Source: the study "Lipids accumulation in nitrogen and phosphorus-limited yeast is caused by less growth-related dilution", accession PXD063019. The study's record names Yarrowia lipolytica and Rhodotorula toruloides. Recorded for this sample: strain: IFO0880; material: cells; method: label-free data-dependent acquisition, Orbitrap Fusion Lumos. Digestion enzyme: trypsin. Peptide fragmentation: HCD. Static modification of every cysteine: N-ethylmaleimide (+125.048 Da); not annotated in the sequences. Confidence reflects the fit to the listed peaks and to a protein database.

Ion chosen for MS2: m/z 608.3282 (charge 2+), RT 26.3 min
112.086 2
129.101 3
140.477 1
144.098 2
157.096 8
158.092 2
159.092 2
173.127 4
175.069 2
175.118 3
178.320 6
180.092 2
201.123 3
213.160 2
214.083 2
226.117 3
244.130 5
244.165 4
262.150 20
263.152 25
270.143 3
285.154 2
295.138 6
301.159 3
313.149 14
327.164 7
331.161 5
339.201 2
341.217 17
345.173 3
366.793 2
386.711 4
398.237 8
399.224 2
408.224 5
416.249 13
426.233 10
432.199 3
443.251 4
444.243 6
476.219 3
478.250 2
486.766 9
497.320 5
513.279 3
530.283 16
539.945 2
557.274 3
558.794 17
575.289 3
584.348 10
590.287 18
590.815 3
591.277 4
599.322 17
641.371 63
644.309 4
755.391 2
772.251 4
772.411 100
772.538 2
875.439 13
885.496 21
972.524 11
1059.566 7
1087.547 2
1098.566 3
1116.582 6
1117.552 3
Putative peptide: VGSSIMGSRPPK
Reliability: 99%
Also possible: none close
Precursor mass error: -1.9 ppm; Matched intensity: 74%; Bonds covered: 10 of 11; Order taken from the database: P11-K12
Assignments: 112.086: immonium R-17, 129.101: a2, 157.096: b2, 173.127: internal SI-28, 175.069: internal SS, 201.123: internal SI, 226.117: b3-18, 244.130: b3, 244.165: y2, 301.159: internal GSR, 313.149: b4-18, 331.161: b4, 341.217: y3, 345.173: internal GSSI, 386.711: y7^2+, 416.249: a5, 426.233: b5-18, 432.199: internal MGSR, 443.251: y8^2+, 444.243: b5, 478.250: y9-17^2+, 486.766: y9^2+, 497.320: y4, 530.283: y10^2+, 557.274: b6-18, 558.794: y11^2+, 575.289: b6, 584.348: y5, 599.322: p-18^2+, 641.371: y6, 755.391: y7-17, 772.411: y7, 875.439: b9, 885.496: y8, 972.524: y9, 1059.566: y10, 1098.566: y11-18, 1116.582: y11